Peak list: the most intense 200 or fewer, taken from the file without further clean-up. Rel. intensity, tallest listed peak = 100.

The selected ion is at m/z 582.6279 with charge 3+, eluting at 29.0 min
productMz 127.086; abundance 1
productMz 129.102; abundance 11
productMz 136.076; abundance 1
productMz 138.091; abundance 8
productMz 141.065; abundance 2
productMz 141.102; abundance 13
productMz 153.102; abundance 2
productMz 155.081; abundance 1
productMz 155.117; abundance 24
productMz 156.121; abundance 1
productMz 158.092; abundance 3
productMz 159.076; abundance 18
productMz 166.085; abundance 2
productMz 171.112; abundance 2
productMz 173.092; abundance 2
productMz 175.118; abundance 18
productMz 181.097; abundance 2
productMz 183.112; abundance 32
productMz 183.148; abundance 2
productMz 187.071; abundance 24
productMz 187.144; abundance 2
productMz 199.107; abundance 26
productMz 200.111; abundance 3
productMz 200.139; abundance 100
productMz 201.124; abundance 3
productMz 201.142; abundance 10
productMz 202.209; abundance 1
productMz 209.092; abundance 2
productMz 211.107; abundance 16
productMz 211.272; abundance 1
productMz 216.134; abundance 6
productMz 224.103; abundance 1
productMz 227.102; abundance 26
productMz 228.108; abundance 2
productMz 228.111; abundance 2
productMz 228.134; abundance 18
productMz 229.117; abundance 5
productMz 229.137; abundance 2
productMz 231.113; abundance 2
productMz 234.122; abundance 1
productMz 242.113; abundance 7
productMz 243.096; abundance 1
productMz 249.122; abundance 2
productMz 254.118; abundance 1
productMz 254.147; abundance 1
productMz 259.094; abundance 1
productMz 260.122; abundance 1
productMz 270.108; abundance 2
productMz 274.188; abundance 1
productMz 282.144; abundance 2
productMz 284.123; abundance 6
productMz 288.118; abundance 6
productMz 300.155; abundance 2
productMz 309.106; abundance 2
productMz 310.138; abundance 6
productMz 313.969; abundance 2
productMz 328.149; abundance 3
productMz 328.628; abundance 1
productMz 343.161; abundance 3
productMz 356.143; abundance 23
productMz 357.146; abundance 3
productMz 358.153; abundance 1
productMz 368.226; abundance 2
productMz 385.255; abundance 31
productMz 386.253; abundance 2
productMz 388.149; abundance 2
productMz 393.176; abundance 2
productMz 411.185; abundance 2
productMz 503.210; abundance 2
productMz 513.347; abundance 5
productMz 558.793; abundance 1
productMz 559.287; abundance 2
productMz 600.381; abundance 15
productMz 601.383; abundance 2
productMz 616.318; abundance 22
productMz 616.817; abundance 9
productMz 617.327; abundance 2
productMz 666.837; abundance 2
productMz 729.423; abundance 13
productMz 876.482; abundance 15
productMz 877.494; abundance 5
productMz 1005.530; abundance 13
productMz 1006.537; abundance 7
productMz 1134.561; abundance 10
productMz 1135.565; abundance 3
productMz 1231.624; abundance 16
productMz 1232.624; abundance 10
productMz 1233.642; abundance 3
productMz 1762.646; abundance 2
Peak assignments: y1 175.118; y3 385.255; y4 513.347; y5 600.381; y6 729.423; y7 876.482; y8 1005.530; y9 1134.561; y10 1231.624; y10++ 616.318; y11++ 666.837; b2 228.134; b3 343.161; y1-NH3 158.092; y3-NH3 368.226; y9-H2O++ 558.793; y9-NH3++ 559.287; b2-NH3 211.107; a2 200.139; int(AT-H2O) 155.081; int(DA-CO) 159.076; int(TP-CO) 171.112; int(AT) 173.092; int(TP-H2O) 181.097; int(DA) 187.071; int(TP) 199.107; int(LD-CO) 201.124; int(PE-H2O) 209.092; int(SK) 216.134; int(PE) 227.102; int(LD) 229.117; int(DAT-H2O) 270.108; int(DAT) 288.118; int(LDA) 300.155; int(TPE-H2O) 310.138; int(TPE) 328.149; int(PEE) 356.143; int(PEEF) 503.210; int(TP) iso1 200.111; a2 iso1 201.142; int(PE) iso1 228.108; b2 iso1 229.137; int(PEE) iso1 357.146; int(PEE) iso2 358.153; y5 iso1 601.383; y10++ iso1 616.817; y7 iso1 877.494; y8 iso1 1006.537; y9 iso1 1135.565; y10 iso1 1232.624
Potential peptides:
- NLDATPEEFESKPLR (0.99)
PTMs: none
Calculated monoisotopic mass: 1744.8632 Da
Bonds covered: 12 of 14
Protein: EfeO-type cupredoxin-like domain-containing protein (LMG27198_04590, A0A9W6GQZ2)
Neutral mass: 1744.862 Da

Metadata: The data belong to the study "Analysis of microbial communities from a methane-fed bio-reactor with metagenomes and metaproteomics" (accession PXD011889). Microbial communities from a methane-fed bioreactor using selenate as the electron acceptor were studied to link community members to methane oxidation and selenate reduction. Metagenomes from biological replicates served as the protein database for metaproteomic detection of expressed proteins. Recorded for this sample: organism: bioreactor microbial community (Methylocystis, Pseudoxanthomonas, Meiothermus); treatment: methane with selenate as electron acceptor. Peptides were generated by digestion with trypsin. Note that the data were acquired on Q Exactive Plus with HCD fragmentation.